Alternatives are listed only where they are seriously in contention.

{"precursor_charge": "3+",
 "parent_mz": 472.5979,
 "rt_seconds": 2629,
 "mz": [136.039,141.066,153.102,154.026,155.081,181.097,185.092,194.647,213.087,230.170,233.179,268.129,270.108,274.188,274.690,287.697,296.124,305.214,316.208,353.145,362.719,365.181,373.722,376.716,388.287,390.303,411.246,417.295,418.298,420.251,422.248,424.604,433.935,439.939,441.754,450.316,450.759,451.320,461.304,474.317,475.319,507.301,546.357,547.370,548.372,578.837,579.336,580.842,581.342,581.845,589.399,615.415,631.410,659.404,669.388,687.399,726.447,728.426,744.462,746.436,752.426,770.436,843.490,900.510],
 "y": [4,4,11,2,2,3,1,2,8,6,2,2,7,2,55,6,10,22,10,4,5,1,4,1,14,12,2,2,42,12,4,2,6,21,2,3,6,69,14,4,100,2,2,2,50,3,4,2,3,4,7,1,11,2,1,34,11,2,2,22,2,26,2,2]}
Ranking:
- (tmtpro)-LGPDT(ph)PK(tmtpro) - 99%
Modified residues: a TMTpro tag on the N-terminus, phosphorylation on T5 and a TMTpro tag on K7
Formula: C48[13C]14H105N10[15N]4O20P
Calculated monoisotopic mass: 1414.7718 Da
Matched intensity: 75%
Bond coverage: 5 of 6
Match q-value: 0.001
From protein: Hamartin (TSC1, Q92574)
Neutral mass: 1414.772 Da
Residues the ladder does not order: P3-D4
Labelled peaks: 155.081: int GP; 185.092: int PD-CO; 213.087: int PD; 270.108: int GPD; 274.690: y_2++; 305.214: intact tag; 316.208: y_3-H3PO4++; 373.722: y_4-H3PO4++; 390.303: a_1; 418.298: b_1; 422.248: y_5-H3PO4++; 439.939: parent-H3PO4+++; 450.759: y_6-H3PO4++; 451.320: y_1; 475.319: b_2; 548.372: y_2; 631.410: y_3-H3PO4; 659.404: a_4; 669.388: b_4-H2O; 687.399: b_4; 746.436: y_4-H3PO4; 770.436: b_5-H3PO4; 843.490: y_5-H3PO4; 900.510: y_6-H3PO4

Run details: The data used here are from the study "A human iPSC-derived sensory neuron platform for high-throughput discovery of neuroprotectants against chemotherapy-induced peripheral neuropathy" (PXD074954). The sample was prepared from Homo sapiens. Sample conditions: run type: fraction series; extract: Fe-NTA phosphopeptide enrichment; fraction: 24. The digest was prepared with trypsin. The spectra come from Orbitrap Ascend, and fragmentation was by HCD.